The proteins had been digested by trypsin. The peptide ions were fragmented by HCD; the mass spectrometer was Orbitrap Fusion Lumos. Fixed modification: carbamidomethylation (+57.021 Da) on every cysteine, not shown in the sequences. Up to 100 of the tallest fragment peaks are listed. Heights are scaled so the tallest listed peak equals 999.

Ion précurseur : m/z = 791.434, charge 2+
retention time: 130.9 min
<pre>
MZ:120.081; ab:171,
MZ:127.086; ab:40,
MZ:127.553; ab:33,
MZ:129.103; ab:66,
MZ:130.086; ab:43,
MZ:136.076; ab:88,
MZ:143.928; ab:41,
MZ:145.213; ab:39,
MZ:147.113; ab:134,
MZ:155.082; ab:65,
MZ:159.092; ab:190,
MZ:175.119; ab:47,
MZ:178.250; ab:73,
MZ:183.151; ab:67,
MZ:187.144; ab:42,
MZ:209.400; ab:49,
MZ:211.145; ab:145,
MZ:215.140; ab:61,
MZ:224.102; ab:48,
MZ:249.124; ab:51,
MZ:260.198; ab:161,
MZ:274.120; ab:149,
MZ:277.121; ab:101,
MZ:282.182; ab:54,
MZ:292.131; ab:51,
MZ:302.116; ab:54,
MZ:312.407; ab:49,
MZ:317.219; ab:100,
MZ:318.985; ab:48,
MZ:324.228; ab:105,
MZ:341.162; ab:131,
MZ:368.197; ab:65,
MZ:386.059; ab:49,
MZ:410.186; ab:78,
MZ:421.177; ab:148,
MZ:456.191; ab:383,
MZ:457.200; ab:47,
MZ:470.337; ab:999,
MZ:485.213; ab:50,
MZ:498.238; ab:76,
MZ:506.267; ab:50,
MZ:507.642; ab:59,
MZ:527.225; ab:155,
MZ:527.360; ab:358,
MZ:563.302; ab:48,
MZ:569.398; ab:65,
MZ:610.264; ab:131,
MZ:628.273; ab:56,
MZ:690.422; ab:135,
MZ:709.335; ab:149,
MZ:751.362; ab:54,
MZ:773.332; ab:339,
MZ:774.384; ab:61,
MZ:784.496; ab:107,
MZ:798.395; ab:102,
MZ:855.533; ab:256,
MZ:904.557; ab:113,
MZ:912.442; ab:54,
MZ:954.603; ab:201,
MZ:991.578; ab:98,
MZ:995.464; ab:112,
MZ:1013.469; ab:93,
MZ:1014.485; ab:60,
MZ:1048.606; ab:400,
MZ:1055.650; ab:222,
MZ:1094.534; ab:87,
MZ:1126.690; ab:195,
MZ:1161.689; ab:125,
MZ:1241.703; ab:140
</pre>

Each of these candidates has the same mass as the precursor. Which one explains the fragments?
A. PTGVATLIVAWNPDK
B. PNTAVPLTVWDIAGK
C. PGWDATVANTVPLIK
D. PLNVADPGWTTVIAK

C. Matched b and y ions: 1 for A, 1 for B, 16 for C and 2 for D.

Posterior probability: 99%
Annotated peaks: y4 470.337, b4 456.191, y8 855.533, y10 1055.650, y9 954.603, y11 1126.690, imm. W 159.092, y2 260.198, b5 527.225, internal WD-CO 274.120, b7-H2O 709.335, internal PL 211.145, y12 1241.703, y1 147.113, b3 341.162, b6-H2O 610.264, b10-H2O 995.464, y7 784.496, internal PLI 324.228, b10 1013.469, b11-H2O 1094.534, internal PL-CO 183.151, y1-H2O 129.103, b2 155.082, y5 569.398, b6 628.273, internal WD 302.116, y1-NH3 130.086, a2 127.086